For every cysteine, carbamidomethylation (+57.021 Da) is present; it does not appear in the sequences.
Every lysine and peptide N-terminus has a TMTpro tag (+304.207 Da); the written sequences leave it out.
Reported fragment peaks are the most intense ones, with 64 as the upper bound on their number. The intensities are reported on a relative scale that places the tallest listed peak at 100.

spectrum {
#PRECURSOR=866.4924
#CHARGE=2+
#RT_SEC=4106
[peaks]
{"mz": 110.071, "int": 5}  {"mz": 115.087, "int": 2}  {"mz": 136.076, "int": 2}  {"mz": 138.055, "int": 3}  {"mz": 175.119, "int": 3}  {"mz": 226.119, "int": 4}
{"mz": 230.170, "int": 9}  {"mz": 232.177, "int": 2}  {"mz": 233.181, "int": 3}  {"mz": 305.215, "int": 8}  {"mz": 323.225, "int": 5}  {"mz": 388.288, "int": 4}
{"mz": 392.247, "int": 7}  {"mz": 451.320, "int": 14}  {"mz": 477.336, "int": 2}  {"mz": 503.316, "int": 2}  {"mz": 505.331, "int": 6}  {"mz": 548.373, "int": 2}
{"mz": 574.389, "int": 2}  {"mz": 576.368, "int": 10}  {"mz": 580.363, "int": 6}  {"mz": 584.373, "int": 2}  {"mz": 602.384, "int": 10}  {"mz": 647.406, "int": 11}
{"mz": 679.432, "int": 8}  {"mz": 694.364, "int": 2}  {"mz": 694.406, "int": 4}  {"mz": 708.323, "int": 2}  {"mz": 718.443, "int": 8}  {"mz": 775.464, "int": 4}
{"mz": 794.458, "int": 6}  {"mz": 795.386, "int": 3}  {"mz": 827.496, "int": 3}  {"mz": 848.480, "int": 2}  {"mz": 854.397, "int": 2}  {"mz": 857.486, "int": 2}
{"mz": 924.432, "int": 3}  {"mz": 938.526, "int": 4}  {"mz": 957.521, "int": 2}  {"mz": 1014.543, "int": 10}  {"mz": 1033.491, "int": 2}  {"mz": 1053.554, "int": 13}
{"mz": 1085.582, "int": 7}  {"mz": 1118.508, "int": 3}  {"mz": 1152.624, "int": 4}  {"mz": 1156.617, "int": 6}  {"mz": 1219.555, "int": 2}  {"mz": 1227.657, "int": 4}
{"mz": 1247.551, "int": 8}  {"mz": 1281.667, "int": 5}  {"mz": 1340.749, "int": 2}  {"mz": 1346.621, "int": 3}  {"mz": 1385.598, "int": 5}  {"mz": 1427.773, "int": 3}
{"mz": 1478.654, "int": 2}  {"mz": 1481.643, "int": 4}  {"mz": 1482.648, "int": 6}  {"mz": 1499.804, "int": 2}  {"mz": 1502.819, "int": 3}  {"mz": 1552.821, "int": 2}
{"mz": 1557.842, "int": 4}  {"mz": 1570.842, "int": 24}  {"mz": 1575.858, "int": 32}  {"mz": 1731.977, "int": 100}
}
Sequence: SLAAAGYDVEK (99%)
Mods: only the fixed ones | Theoretical neutral mass: 1730.9700 Da | Cleavages seen: 10 of 10 | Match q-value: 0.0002 | Organism: Rattus norvegicus | Observed mass: 1730.970 Da | Stretches of unproven order: none
Assigned peaks: 451.320 is y1 +K; 580.363 is y2 +E; 679.432 is y3 +V; 794.458 is y4 +D; 957.521 is y5 +Y; 1014.543 is y6 +G; 1085.582 is y7 +A; 1156.617 is y8 +A; 1227.657 is y9 +A; 1340.749 is y10 +L; 392.247 is b1 +S; 505.331 is b2 +L; 576.368 is b3 +A; 647.406 is b4 +A; 718.443 is b5 +A; 775.464 is b6 +G; 938.526 is b7 +Y; 1053.554 is b8 +D; 1152.624 is b9 +V; 1281.667 is b10 +E; 477.336 is a2; 548.373 is a3; 857.486 is parent-H2O^2; 1731.977 is parent; 136.076 is imm. Y; 305.215 is intact tag

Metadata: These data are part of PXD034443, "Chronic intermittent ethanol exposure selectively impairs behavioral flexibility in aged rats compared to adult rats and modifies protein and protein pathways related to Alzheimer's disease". The sample was obtained from Rattus norvegicus. Conditions of this sample: material: hippocampus; time: young adult (8 weeks old at start); tmt mix: ethanol gavage and water gavage rats; fraction: 1. Protease for the digest: trypsin. The spectra were recorded on Q Exactive HF.